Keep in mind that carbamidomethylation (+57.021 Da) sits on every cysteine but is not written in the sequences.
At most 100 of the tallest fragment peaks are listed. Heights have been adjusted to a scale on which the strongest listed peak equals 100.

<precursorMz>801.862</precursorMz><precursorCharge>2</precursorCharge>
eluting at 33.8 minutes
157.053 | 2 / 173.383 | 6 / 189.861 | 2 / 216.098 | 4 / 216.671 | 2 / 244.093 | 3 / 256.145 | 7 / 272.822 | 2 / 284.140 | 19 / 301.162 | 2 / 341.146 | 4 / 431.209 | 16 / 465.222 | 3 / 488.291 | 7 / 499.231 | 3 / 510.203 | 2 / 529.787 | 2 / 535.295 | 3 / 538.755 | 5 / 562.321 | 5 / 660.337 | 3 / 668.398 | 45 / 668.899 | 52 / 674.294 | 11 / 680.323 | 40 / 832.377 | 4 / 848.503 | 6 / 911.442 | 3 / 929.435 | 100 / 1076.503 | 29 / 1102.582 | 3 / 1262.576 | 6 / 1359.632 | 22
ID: NEPWFPGDEQVER
ID confidence: 0.99
Not ruled out: none in contention
Modified residues: none; Formula: C71H99N19O24; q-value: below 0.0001; Protein match: Pyruvate dehydrogenase E1 component (aceE, A0A0D8FY29); Location: 121-133; Observed mass: 1601.709 Da; Order taken from the database: N1-E2, G7-D8, E9-R13
Fragment assignments: 216.098 a2, 244.093 b2, 256.145 int PW-CO, 284.140 int PW, 341.146 b3, 431.209 int PWF, 465.222 y8 2+, 510.203 b4-NH3, 538.755 y9 2+, 660.337 y5, 674.294 b5, 680.323 y11 2+, 832.377 y7, 929.435 y8, 1076.503 y9, 1262.576 y10, 1359.632 y11

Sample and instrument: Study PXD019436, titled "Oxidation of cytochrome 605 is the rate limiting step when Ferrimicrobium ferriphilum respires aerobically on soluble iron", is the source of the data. Sample: Ferrimicrobium acidiphilum DSM 19497. Sample details: strain: DSM 19497; material: cells. Proteins were proteolysed with trypsin. Fragmentation: HCD; instrument: Orbitrap Fusion.